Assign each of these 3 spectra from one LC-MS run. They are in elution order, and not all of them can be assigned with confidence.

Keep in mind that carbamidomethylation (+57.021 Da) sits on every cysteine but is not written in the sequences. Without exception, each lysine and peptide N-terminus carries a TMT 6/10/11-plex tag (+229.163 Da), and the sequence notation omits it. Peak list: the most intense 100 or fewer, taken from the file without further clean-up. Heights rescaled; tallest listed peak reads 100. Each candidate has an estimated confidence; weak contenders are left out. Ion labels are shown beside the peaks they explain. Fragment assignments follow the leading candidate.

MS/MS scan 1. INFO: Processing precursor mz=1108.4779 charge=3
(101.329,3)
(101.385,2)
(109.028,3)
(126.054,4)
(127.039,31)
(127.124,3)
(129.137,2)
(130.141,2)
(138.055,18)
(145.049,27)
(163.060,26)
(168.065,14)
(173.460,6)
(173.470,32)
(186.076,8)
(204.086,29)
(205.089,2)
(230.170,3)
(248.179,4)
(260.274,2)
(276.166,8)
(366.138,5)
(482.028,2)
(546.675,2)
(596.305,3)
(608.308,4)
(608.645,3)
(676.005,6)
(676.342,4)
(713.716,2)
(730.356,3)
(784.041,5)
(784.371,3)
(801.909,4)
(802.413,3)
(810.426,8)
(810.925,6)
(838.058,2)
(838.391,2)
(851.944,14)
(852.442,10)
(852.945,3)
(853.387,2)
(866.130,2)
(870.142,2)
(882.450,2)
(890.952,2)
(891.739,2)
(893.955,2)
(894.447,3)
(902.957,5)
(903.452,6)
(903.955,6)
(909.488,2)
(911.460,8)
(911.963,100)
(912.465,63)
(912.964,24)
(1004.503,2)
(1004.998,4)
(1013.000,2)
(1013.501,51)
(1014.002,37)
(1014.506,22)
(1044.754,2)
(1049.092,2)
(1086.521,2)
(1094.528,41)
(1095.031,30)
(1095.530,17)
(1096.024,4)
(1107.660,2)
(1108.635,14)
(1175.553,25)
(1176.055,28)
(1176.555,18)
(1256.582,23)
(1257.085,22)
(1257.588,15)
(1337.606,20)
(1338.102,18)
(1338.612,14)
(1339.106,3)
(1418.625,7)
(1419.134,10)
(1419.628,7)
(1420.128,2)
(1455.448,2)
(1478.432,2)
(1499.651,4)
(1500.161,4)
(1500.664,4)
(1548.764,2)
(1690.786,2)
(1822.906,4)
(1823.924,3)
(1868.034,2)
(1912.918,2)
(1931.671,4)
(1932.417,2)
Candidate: none found

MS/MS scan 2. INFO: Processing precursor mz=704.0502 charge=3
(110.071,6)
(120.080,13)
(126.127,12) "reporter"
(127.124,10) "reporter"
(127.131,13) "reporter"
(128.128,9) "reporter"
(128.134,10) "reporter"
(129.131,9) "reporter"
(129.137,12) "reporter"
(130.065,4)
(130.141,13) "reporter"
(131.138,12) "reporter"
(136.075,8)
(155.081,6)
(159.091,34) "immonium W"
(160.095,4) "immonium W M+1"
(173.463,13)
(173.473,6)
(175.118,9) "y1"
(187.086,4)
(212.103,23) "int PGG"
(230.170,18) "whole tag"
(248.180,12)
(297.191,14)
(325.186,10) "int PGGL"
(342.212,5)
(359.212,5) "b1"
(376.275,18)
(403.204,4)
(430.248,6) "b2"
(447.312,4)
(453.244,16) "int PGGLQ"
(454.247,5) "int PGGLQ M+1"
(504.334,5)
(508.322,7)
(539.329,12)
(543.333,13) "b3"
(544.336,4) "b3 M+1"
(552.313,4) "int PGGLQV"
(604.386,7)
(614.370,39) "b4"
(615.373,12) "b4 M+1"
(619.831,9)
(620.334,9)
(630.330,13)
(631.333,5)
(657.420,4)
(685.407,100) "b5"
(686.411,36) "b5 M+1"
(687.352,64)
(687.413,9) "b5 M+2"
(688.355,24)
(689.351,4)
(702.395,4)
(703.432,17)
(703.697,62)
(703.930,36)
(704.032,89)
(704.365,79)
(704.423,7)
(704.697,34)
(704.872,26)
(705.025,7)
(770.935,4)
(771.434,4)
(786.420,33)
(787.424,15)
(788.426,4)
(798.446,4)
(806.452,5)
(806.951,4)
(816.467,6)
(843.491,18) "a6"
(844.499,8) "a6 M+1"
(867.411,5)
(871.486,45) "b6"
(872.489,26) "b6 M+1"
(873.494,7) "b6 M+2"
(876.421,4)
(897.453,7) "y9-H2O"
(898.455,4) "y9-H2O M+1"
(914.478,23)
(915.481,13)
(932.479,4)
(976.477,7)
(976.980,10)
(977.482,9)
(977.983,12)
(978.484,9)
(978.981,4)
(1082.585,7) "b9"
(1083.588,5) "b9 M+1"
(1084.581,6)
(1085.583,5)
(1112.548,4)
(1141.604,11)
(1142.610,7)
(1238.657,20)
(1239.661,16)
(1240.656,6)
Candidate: EALAAWPGGLQVGGGINDR - 80%; alternatively none of these - 20%

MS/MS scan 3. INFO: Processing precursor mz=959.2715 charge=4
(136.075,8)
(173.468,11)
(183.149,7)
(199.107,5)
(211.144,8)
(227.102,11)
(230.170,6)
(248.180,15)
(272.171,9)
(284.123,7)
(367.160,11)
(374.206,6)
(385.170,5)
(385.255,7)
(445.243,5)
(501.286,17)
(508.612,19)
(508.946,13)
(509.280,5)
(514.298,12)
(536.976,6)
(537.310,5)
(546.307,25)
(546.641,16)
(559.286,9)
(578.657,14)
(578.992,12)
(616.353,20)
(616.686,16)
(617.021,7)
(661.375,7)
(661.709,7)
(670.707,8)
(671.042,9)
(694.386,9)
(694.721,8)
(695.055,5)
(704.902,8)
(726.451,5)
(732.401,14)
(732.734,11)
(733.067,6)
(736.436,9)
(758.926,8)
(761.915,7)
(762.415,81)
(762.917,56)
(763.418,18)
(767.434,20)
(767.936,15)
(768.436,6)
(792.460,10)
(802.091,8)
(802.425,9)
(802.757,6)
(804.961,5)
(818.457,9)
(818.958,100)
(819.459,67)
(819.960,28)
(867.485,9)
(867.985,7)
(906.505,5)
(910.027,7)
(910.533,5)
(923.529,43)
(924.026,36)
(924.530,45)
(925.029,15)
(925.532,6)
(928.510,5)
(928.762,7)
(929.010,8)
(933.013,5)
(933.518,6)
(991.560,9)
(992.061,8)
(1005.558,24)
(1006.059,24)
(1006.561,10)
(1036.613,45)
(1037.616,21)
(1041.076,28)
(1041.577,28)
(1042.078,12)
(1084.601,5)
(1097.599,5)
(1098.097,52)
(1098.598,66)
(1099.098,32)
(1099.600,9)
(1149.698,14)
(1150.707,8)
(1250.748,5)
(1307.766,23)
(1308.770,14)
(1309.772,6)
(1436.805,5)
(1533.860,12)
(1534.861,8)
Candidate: none found

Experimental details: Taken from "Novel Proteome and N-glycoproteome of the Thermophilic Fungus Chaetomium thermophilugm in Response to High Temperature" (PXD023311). This sample is of Thermochaetoides thermophila origin. Protease used: trypsin. Setup: Q Exactive Plus, HCD.